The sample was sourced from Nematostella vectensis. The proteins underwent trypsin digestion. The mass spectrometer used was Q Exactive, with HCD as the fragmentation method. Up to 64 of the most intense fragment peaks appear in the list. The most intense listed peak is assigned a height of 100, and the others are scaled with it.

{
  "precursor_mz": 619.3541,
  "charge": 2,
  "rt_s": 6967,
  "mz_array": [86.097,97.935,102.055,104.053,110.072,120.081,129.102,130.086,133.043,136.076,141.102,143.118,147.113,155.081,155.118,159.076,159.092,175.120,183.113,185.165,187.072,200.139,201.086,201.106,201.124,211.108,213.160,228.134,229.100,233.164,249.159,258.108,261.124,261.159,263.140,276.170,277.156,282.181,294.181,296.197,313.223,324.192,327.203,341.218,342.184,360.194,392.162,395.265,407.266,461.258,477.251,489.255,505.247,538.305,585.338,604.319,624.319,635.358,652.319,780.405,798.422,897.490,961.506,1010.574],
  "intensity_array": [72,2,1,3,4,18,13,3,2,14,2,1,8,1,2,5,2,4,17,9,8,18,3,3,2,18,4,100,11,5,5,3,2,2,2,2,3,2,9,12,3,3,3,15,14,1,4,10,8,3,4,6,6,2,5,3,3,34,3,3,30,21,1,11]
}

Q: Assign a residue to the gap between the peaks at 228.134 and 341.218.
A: A residue mass of 113.084, that of leucine or isoleucine (L/I), matches the observed gap of 113.084.

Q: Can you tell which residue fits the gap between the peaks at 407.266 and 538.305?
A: The gap is 131.039, which matches methionine (M), residue mass 131.040.

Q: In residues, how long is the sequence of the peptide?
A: Its length is 10 residues.

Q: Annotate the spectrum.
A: imm L/I 86.10; imm M 104.05; imm F 120.08; y1-H2O 129.10; y1-NH3 130.09; imm Y 136.08; y1 147.11; internal IV-CO 185.17; a2 200.14; internal PM-CO 201.11; b2-NH3 211.11; internal IV 213.16; b2 228.13; internal PM 229.10; internal LF-CO 233.16; internal YP 261.12; internal LF 261.16; internal VY 263.14; y2-H2O 276.17; y2-NH3 277.16; y2 294.18; a3 313.22; b3-NH3 324.19; internal NIV 327.20; b3 341.22; internal PML 342.18; internal VYP 360.19; internal YPM 392.16; y3 407.27; internal PMLF 489.26; internal YPML 505.25; y4 538.31; b5-H2O 585.34; y5 635.36; y6 798.42; y7 897.49; y8 1010.57

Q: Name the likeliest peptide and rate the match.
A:
  LNIVYPMLFK [99%]

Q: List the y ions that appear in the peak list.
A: y1, y2, y3, y4, y5, y6, y7 and y8.

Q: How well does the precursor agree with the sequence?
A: -0.3 ppm, based on a calculated m/z of 619.3543.

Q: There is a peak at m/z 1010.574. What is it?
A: The peak at m/z 1010.574 is the ion y8, which here means the last 8 residues (IVYPMLFK), charge 1+.